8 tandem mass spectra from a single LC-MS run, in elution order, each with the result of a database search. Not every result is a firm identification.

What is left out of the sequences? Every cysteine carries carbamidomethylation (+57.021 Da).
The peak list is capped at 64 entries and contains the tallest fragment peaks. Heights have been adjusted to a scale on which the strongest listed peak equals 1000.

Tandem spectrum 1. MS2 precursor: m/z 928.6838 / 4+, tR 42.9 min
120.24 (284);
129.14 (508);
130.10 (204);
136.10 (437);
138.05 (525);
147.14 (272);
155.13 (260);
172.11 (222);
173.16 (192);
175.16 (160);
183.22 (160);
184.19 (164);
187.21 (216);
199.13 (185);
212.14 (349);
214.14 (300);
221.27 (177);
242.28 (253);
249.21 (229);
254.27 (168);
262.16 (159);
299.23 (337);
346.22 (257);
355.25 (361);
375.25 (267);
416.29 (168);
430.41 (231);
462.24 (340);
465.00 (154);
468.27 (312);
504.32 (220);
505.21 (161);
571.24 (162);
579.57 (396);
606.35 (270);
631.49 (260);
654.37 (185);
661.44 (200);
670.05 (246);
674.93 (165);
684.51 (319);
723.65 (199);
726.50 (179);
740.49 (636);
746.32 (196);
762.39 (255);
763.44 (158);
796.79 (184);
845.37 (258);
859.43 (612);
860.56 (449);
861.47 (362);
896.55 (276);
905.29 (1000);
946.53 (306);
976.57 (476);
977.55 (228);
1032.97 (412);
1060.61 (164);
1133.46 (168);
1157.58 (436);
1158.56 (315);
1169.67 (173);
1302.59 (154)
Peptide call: FAGCYHGHSDSFLIQAGSGAVTFGSPNSPGVTEGTAK
Confidence: 0.90
Interpreted peaks: 129.14 [y1-H2O] | 136.10 [imm Y] | 147.14 [y1] | 430.41 [y9²⁺] | 571.24 [a5] | 579.57 [y12²⁺] | 606.35 [y6] | 740.49 [b13²⁺] | 762.39 [y8] | 763.44 [y8 iso1] | 796.79 [b14²⁺] | 859.43 [y9] | 896.55 [b16²⁺] | 946.53 [y10] | 1060.61 [y11 or y23²⁺] | 1157.58 [y12] | 1158.56 [y12 iso1]

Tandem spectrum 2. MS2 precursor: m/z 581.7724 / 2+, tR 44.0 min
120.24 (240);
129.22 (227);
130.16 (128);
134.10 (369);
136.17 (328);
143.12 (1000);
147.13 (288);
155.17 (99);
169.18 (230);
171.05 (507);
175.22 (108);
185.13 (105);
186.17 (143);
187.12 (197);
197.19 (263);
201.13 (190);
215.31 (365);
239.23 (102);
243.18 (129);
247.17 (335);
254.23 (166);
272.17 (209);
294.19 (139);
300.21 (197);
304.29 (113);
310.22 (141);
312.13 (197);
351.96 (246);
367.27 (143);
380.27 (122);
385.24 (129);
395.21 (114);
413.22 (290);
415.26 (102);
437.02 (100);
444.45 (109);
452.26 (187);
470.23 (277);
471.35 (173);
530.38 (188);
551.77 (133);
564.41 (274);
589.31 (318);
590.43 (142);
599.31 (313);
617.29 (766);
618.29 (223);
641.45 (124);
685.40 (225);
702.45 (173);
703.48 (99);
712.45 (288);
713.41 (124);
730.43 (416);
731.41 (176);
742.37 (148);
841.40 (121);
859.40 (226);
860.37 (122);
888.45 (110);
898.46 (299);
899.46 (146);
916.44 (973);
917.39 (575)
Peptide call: SSHTGFLEGLD
Confidence: 0.99
Interpreted peaks: 120.24 [imm F] | 134.10 [y1] | 147.13 [a2] | 175.22 [b2] | 247.17 [y2] | 294.19 [b3-H2O] | 304.29 [y3] | 312.13 [b3] | 385.24 [a4] | 395.21 [b4-H2O] | 413.22 [b4] | 415.26 [y4-H2O] | 452.26 [b5-H2O] | 470.23 [b5] | 599.31 [b6-H2O] | 617.29 [b6] | 618.29 [b6 iso1] | 712.45 [b7-H2O] | 713.41 [b7-H2O iso1] | 730.43 [b7] | 731.41 [b7 iso1] | 841.40 [b8-H2O] | 859.40 [b8] | 860.37 [b8 iso1] | 898.46 [b9-H2O] | 899.46 [b9-H2O iso1] | 916.44 [b9] | 917.39 [b9 iso1]

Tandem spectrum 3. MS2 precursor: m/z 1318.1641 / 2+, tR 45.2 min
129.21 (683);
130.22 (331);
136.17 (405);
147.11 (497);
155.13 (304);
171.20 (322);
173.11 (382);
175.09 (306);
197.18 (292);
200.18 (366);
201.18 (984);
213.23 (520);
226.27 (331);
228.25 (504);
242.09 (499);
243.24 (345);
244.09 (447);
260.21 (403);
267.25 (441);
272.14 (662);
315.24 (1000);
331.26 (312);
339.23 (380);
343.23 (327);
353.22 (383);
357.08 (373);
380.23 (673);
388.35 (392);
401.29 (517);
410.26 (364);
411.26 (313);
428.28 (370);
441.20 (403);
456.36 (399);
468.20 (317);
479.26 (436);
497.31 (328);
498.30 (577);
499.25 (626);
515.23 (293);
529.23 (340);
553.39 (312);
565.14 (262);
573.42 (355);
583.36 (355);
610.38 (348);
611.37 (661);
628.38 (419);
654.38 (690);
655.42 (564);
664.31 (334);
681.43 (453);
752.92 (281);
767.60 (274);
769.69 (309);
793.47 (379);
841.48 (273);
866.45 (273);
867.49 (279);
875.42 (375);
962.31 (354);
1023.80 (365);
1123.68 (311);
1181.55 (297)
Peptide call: TVAENLASTPDLQDGQEVIHEIQK
Confidence: 0.99
Interpreted peaks: 147.11 [y1] | 173.11 [a2] | 201.18 [b2] | 272.14 [b3] | 388.35 [y3] | 401.29 [b4] | 497.31 [b5-H2O] | 498.30 [b5-NH3] | 515.23 [b5] | 610.38 [b6-H2O] | 611.37 [b6-NH3] | 628.38 [b6] | 654.38 [y5] | 681.43 [b7-H2O] | 767.60 [y6] | 1123.68 [y9] | 1181.55 [b22²⁺]

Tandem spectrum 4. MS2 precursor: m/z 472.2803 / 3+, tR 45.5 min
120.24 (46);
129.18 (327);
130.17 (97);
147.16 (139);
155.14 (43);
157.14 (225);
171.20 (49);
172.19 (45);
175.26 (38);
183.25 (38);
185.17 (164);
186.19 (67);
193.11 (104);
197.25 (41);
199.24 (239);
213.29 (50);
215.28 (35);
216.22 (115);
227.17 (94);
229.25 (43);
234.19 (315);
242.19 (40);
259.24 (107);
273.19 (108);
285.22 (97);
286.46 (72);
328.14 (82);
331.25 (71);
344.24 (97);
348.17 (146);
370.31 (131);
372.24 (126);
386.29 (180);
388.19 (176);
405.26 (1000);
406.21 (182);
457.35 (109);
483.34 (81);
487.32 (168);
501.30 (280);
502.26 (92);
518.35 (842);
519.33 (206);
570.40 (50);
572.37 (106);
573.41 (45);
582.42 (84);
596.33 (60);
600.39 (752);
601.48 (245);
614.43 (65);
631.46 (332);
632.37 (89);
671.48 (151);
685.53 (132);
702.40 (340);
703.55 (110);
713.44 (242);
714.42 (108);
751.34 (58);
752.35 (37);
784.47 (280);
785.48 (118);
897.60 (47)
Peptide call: SGKIDVLALIGNSK
Confidence: 0.99
Interpreted peaks: 129.18 [y1-H2O] | 147.16 [y1] | 216.22 [y2-H2O] | 234.19 [y2] | 273.19 [b3] | 331.25 [y3-NH3] | 348.17 [y3] | 386.29 [b4] | 388.19 [y4-NH3] | 405.26 [y4] | 406.21 [y4 iso1] | 483.34 [b5-H2O] | 501.30 [b5] | 502.26 [b5 iso1] | 518.35 [y5] | 519.33 [y5 iso1] | 582.42 [b12-H2O²⁺ or b6-H2O] | 600.39 [b6] | 601.48 [b6 iso1] | 614.43 [y6-NH3] | 631.46 [y6] | 632.37 [y6 iso1] | 702.40 [y7] | 703.55 [y7 iso1] | 713.44 [b7] | 714.42 [b7 iso1] | 784.47 [b8] | 785.48 [b8 iso1] | 897.60 [b9]

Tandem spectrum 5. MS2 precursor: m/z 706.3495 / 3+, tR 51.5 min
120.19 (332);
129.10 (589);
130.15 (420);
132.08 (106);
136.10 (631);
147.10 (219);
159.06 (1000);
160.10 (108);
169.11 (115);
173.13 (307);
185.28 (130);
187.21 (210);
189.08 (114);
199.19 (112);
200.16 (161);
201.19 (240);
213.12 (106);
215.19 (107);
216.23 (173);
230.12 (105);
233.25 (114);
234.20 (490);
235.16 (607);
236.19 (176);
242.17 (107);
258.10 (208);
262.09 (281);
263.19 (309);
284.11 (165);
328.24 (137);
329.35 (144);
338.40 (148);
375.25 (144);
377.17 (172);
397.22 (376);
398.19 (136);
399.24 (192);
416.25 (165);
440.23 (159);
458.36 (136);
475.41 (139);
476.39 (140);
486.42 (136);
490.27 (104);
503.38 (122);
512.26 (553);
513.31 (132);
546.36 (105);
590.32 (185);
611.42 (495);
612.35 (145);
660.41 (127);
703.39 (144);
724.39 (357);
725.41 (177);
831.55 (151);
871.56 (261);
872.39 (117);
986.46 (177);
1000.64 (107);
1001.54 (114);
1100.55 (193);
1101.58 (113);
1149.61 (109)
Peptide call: AEKFNLQWNDFLVDYSK
Confidence: 0.99
Interpreted peaks: 120.19 [imm F] | 129.10 [y1-H2O] | 136.10 [imm Y] | 147.10 [y1] | 159.06 [imm W] | 173.13 [a2] | 199.19 [y3²⁺] | 201.19 [b2] | 234.20 [y2] | 329.35 [b3] | 397.22 [y3] | 398.19 [y3 iso1] | 416.25 [b7²⁺] | 458.36 [b4-H2O] | 476.39 [b4] | 512.26 [y4] | 513.31 [y4 iso1] | 590.32 [b5] | 611.42 [y5] | 612.35 [y5 iso1] | 703.39 [b6] | 724.39 [y6] | 725.41 [y6 iso1] | 831.55 [b7] | 871.56 [y7] | 872.39 [y7 iso1] | 986.46 [y8] | 1100.55 [y9] | 1101.58 [y9 iso1]

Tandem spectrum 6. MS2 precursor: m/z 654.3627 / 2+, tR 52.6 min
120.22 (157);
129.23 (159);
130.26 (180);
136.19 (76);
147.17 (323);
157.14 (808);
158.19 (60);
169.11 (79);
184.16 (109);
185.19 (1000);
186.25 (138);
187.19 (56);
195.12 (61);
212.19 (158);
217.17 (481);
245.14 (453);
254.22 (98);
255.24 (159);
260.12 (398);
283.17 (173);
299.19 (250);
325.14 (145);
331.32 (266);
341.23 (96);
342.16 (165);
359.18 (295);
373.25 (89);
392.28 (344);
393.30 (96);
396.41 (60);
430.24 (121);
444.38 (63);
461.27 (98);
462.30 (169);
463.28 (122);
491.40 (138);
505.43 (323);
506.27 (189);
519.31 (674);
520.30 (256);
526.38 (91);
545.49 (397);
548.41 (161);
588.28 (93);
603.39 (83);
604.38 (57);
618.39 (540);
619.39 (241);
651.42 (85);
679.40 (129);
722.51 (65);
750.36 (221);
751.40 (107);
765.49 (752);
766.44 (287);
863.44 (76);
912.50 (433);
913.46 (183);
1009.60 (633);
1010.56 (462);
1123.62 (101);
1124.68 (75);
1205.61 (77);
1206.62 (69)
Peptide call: LANPFFVGMAIK
Confidence: 0.99
Interpreted peaks: 120.22 [imm F] | 129.23 [y1-H2O] | 147.17 [y1] | 157.14 [a2] | 185.19 [b2] | 260.12 [y2] | 299.19 [b3] | 331.32 [y3] | 396.41 [b4] | 444.38 [y4-H2O] | 462.30 [y4] | 505.43 [y9²⁺] | 519.31 [y5] | 520.30 [y5 iso1] | 526.38 [b5-NH3] | 618.39 [y6] | 619.39 [y6 iso1] | 765.49 [y7] | 766.44 [y7 iso1] | 912.50 [y8] | 913.46 [y8 iso1] | 1009.60 [y9] | 1010.56 [y9 iso1] | 1123.62 [y10] | 1124.68 [y10 iso1]

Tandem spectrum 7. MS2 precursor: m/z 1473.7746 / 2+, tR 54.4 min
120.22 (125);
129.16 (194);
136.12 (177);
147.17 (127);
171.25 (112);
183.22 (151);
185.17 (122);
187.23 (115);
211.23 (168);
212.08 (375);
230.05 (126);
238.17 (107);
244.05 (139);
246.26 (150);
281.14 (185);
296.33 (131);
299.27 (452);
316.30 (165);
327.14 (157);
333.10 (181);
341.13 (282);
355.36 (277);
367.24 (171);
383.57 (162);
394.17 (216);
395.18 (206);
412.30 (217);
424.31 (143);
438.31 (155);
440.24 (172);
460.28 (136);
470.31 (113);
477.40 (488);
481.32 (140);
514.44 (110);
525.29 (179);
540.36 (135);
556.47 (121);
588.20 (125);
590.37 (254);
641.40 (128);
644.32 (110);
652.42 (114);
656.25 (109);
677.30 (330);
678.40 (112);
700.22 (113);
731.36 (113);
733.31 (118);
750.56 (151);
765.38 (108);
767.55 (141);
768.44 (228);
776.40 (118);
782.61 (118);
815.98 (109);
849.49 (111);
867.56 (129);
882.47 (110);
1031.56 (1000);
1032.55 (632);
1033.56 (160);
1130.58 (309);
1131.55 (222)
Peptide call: GSIPNSLLNQVDTSFGSVVPGTVSISGSVK
Confidence: 0.90
Interpreted peaks: 120.22 [imm F] | 129.16 [y1-H2O] | 147.17 [y1] | 230.05 [a3] | 246.26 [y2] | 327.14 [a4] | 333.10 [y3] | 355.36 [b4] | 460.28 [y5-NH3] | 477.40 [y5] | 590.37 [y6] | 641.40 [a7] | 652.42 [b7-NH3] | 677.30 [y7] | 678.40 [y7 iso1] | 765.38 [b8-NH3] | 776.40 [y8] | 782.61 [b8] | 1031.56 [y11] | 1032.55 [y11 iso1] | 1130.58 [y12] | 1131.55 [y12 iso1]

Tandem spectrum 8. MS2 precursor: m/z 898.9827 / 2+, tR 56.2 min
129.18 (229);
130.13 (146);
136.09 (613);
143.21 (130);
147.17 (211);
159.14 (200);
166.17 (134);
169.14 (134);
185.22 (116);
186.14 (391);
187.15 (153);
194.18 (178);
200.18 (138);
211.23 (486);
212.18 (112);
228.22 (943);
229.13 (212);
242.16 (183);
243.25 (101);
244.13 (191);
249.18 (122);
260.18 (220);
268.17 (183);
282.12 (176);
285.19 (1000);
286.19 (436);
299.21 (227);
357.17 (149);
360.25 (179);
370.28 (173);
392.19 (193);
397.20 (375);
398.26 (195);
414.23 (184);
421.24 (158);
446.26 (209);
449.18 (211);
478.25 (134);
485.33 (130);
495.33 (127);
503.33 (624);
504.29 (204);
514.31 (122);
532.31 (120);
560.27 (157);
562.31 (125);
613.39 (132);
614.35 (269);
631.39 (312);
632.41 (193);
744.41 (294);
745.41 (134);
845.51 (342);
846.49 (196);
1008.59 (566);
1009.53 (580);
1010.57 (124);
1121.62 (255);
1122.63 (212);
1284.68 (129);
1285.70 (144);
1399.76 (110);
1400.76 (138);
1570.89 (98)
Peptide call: VQGLDYIYTLQGWLK
Confidence: 0.65
Other contenders: VQGLDYLYTLQGWLK 0.30
These differ only by I and L, which have the same mass.
Interpreted peaks for the first candidate: 129.18 [y1-H2O] | 136.09 [imm Y] | 147.17 [y1] | 159.14 [imm W] | 200.18 [a2] | 211.23 [b2-NH3] | 228.22 [b2] | 242.16 [y2-H2O] | 260.18 [y2] | 268.17 [b3-NH3] | 285.19 [b3] | 370.28 [a4] | 398.26 [b4] | 446.26 [y3] | 485.33 [a5 or y4-H2O] | 495.33 [b5-H2O] | 503.33 [y4] | 504.29 [y4 iso1] | 613.39 [y5-H2O] | 614.35 [y5-NH3] | 631.39 [y5] | 744.41 [y6] | 745.41 [y6 iso1] | 845.51 [y7] | 846.49 [y7 iso1] | 1008.59 [y8] | 1121.62 [y9] | 1122.63 [y9 iso1] | 1284.68 [y10] | 1399.76 [y11]

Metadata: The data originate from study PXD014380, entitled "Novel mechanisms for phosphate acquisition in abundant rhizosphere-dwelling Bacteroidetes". This one is from Flavobacterium sp. 316. Conditions of this sample: strain: DSM2064 (UW101); treatment: phosphate replete; dose: 1.4 mM KH2PO4; medium: Minimal A medium with glucose. The protease used was trypsin. Recorded on Orbitrap Fusion ETD. MS2 resolution: low (0.5 m/z tolerance).